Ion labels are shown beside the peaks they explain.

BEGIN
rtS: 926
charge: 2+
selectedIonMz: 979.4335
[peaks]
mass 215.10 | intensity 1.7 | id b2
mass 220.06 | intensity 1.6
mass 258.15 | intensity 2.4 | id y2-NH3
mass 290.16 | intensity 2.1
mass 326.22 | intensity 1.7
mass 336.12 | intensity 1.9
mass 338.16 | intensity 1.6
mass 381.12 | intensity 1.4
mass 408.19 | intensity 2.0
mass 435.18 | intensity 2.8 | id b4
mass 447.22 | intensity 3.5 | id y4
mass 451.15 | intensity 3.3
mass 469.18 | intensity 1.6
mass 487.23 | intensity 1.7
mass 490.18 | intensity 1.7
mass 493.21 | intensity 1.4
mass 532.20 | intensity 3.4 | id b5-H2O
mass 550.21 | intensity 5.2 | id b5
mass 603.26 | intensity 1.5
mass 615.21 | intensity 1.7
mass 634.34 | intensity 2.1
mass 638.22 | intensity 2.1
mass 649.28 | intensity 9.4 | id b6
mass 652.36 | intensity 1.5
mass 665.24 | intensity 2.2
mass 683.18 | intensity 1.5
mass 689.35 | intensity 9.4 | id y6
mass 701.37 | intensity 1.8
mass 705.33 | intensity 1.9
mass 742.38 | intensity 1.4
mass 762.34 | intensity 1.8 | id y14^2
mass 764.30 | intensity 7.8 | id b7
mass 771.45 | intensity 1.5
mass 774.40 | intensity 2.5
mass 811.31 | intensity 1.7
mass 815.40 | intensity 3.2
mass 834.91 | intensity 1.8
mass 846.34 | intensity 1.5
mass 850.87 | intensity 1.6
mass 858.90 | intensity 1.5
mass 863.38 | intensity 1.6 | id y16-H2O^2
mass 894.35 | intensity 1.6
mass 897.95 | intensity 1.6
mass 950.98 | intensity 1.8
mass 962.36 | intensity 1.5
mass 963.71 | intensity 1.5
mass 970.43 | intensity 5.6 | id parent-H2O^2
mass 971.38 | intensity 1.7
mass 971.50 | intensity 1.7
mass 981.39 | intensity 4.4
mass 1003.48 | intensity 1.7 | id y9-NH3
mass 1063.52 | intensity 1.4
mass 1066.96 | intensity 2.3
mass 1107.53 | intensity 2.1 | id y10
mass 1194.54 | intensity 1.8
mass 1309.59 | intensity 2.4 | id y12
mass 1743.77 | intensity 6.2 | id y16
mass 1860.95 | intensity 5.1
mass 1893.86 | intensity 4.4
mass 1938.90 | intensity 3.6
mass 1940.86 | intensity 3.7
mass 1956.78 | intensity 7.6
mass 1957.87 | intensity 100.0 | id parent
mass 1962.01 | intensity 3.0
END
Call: VDGYDVDSSAM(+15.99)IELDGQK
Match probability: 90%
PTMs: oxidation on M11
Error: -5.0 ppm
Bonds covered: 8 of 17
Species: Akkermansia muciniphila
Observed mass: 1956.852 Da
Stretches of unproven order: V1-D2, G3-Y4, S9-I12, E13-L14, D15-K18

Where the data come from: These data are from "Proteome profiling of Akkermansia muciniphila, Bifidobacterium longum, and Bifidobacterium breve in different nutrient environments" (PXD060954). The sample was taken from Akkermansia muciniphila ATCC BAA-835. The sample: strain: ATCC BAA-835; treatment: monoculture; medium: BHI base medium; material: cell pellet; time: 24 h. For digestion, trypsin was used. Which instrument? timsTOF Pro.